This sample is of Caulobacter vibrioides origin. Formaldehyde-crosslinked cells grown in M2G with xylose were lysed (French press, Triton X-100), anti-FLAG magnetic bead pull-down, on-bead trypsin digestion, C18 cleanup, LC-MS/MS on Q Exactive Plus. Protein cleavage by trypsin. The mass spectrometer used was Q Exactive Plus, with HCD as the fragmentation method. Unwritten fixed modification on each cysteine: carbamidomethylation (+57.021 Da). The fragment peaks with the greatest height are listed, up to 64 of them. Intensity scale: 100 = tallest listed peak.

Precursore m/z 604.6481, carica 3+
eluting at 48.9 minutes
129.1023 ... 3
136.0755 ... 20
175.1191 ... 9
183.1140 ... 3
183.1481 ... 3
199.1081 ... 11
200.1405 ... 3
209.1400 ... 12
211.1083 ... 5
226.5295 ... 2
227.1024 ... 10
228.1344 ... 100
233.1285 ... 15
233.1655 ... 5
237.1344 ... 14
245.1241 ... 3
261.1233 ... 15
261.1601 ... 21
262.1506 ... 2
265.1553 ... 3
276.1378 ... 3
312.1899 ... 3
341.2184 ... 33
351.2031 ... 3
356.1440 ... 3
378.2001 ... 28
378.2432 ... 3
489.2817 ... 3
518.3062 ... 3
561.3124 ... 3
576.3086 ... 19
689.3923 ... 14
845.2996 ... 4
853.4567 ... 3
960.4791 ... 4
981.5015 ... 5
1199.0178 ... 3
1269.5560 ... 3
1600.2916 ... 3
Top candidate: HVPALSPEEYLSNISR
Est. probability: 99%
Lower-ranked matches: none close
Molecular formula: C80H126N22O26
Calculated mass: 1810.9214 Da
Matched intensity: 28%
Cleavages seen: 9 of 15
Organism: Caulobacter vibrioides
Precursor neutral mass: 1810.922 Da
Stretches of unproven order: H1-V2, P3-L5, S6-E8, N13-I14
Ion assignments: 175.1191: y1 | 262.1506: y2 | 489.2817: y4 | 576.3086: y5 | 689.3923: y6 | 981.5015: y8 | 237.1344: b2 | 518.3062: b5 | 960.4791: b9 | 245.1241: y2-NH3 | 209.1400: a2 | 356.1440: internal-PEE | 136.0755: imm(Y)